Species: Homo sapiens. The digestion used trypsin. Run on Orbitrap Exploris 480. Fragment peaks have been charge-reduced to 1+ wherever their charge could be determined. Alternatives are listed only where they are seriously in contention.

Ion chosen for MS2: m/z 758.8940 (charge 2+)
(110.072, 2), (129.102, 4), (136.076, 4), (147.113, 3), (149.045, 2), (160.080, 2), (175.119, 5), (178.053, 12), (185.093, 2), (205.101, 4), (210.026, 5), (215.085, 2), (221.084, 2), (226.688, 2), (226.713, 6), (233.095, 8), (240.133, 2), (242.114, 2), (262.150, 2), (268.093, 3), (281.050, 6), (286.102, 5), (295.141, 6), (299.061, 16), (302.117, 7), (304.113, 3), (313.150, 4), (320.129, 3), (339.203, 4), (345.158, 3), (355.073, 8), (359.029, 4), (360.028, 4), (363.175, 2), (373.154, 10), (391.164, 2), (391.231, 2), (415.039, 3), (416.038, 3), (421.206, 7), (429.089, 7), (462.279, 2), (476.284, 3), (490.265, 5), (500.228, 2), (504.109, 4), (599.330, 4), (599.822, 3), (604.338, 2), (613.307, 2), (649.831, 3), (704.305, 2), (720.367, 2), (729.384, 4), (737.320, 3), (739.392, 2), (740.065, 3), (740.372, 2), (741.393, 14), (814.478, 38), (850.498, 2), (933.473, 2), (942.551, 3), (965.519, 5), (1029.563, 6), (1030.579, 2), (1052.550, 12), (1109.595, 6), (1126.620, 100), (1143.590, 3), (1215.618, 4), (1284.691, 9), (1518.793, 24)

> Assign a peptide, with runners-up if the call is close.
* MTSAPSQPLQTISR, probability 99%

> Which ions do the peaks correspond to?
175.119 [y1], 185.093 [internal PS], 205.101 [a2], 215.085 [b2-H2O], 233.095 [b2], 262.150 [y2], 295.141 [internal PSQ-H2O], 302.117 [b3-H2O], 313.150 [internal PSQ], 320.129 [b3], 339.203 [internal QPL], 373.154 [b4-H2O], 391.164 [b4], 476.284 [y4], 599.330 [y11²⁺], 604.338 [y5], 814.478 [y7], 942.551 [y8], 1029.563 [y9], 1109.595 [y10-NH3], 1126.620 [y10], 1284.691 [y12]

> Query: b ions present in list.
b2, b3 and b4.

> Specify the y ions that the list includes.
y1, y2, y4, y5, y7, y8, y9, y10, y11 and y12.